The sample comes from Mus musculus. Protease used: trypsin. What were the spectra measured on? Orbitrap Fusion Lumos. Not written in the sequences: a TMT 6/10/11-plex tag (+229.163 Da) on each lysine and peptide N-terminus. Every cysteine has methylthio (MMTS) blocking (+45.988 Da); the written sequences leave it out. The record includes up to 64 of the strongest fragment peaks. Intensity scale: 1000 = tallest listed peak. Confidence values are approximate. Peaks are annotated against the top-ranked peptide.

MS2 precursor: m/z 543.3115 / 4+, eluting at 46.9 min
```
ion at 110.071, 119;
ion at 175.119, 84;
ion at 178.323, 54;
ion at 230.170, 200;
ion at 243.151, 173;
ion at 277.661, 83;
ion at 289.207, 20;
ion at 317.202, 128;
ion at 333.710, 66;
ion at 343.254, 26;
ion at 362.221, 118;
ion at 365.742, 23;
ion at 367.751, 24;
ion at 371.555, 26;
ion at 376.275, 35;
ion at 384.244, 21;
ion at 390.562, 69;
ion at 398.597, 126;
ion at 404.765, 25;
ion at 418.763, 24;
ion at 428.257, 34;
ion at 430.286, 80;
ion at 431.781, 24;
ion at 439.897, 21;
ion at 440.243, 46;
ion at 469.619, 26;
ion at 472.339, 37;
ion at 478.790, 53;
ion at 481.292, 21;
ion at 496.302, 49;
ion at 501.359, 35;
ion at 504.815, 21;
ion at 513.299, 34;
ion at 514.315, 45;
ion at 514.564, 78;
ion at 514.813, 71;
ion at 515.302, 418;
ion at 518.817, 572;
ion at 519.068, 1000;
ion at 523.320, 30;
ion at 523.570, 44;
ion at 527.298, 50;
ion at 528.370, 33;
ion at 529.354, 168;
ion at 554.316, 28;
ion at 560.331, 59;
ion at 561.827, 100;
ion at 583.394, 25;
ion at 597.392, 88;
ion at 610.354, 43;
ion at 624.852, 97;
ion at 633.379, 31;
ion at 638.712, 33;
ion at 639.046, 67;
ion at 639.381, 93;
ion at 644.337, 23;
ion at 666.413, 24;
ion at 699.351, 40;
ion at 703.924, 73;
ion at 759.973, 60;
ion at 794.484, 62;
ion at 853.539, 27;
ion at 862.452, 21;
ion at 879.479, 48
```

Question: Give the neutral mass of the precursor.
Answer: The m/z less the proton mass (1.00728), all multiplied by 4, is 2169.217 Da.

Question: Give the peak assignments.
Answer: y1 +R (175.119), y4++ +PGR (243.151), b1 +L (343.254), b2 +S (430.286), b3 +V (529.354), b4 +H (666.413), b4++ (333.710), b5++ +G (362.221), b6++ +L (418.763), b7++ +K (597.392), b7+++ (398.597), b10++ +PLD (759.973), y5-H3PO4 (554.316), y5-H3PO4++ (277.661), y8-H3PO4 (879.479), y8-H3PO4++ (440.243), y11-H3PO4++ (703.924), b11-H3PO4++ (794.484), a3 (501.359), prec-H3PO4++++ (518.817), GLK internal (528.370), immonium H (110.071), intact tag (230.170), prec-H3PO4++++ 13C (519.068)

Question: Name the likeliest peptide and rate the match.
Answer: LSVHGLKPLDS[Phospho]PGRR
Confidence: near certain

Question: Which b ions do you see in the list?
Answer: b1, b2, b3, b4, b5, b6, b7 and b10.

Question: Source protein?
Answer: Thyroid hormone receptor interactor 11 (Trip11, B2RY51), residues 1878 to 1892.